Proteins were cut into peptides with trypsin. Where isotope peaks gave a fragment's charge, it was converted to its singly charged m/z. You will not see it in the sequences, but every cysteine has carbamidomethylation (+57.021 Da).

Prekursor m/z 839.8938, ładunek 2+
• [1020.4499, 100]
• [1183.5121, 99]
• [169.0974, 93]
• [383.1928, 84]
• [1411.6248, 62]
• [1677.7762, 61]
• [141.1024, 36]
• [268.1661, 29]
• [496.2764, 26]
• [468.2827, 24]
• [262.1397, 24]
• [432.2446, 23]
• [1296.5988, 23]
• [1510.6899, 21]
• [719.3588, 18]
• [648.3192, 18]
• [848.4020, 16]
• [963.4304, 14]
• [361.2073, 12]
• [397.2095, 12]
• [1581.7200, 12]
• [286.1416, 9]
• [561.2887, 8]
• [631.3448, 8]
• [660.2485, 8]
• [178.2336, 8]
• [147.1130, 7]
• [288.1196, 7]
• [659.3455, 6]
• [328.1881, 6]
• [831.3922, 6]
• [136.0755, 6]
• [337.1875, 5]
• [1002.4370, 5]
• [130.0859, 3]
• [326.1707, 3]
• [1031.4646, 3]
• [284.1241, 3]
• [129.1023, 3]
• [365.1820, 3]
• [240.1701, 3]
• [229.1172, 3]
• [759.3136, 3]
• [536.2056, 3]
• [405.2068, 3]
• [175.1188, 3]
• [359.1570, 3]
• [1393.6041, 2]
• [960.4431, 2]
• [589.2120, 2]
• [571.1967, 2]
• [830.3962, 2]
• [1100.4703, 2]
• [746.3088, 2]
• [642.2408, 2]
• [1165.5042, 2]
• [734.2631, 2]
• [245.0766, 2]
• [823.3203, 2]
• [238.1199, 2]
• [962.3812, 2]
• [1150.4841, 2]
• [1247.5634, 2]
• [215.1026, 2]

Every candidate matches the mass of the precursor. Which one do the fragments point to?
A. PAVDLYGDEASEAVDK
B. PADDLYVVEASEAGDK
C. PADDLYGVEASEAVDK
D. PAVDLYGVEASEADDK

It's A: PAVDLYGDEASEAVDK.

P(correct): 0.99
Fragment matches:
mz,ion
147.1130,y1+
262.1397,y2+
361.2073,y3+
432.2446,y4+
561.2887,y5+
648.3192,y6+
719.3588,y7+
848.4020,y8+
963.4304,y9+
1020.4499,y10+
1183.5121,y11+
1296.5988,y12+
1411.6248,y13+
1510.6899,y14+
1581.7200,y15+
169.0974,b2+
268.1661,b3+
383.1928,b4+
496.2764,b5+
659.3455,b6+
831.3922,b8+
960.4431,b9+
1031.4646,b10+
129.1023,y1-H2O+
130.0859,y1-NH3+
830.3962,y8-H2O+
1002.4370,y10-H2O+
1165.5042,y11-H2O+
1393.6041,y13-H2O+
365.1820,b4-H2O+
141.1024,a2+
240.1701,a3+
468.2827,a5+
631.3448,a6+
215.1026,internal VD
229.1172,internal DL
245.0766,internal DE
286.1416,internal AVD
288.1196,internal EAS
328.1881,internal VDL
359.1570,internal ASEA
136.0755,imm(Y)